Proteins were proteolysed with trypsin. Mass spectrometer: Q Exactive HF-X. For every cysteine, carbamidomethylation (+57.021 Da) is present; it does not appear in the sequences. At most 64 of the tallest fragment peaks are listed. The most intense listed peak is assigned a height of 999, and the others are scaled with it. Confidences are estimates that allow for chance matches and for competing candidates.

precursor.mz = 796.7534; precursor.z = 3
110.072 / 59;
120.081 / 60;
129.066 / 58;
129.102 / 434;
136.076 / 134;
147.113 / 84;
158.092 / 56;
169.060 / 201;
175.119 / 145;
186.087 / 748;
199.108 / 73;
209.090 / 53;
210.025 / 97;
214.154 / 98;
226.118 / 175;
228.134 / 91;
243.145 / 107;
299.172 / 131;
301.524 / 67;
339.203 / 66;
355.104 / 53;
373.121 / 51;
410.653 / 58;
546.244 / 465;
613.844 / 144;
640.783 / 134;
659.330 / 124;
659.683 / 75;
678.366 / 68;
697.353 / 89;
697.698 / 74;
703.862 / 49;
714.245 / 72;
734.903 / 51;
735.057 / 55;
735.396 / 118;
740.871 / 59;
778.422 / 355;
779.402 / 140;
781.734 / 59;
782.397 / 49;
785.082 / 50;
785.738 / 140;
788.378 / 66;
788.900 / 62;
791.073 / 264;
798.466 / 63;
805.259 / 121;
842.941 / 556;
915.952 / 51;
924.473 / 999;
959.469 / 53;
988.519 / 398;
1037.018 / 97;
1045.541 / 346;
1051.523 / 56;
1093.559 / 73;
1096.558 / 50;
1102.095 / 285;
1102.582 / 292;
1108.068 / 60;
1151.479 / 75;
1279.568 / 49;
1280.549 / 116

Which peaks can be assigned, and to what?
[(175.119, "y(1)"), (613.844, "y(10)²⁺"), (678.366, "y(11)²⁺"), (734.903, "y(12)²⁺"), (778.422, "y(13)²⁺"), (842.941, "y(14)²⁺"), (924.473, "y(15)²⁺"), (988.519, "y(16)²⁺"), (1045.541, "y(17)²⁺"), (1102.095, "y(18)²⁺"), (735.057, "y(18)³⁺"), (186.087, "b(2)"), (299.172, "b(3)"), (1096.558, "y(9)-NH3"), (915.952, "y(15)-NH3²⁺"), (1037.018, "y(17)-NH3²⁺"), (1093.559, "y(18)-NH3²⁺"), (169.060, "b(2)-NH3"), (158.092, "a(2)"), (791.073, "parent-NH3³⁺"), (228.134, "int. LN"), (243.145, "int. NK"), (136.076, "Y immonium"), (735.396, "y(18)³⁺ iso1")]

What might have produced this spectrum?
* GQLNKYESLELCRPVIQQGR | almost certain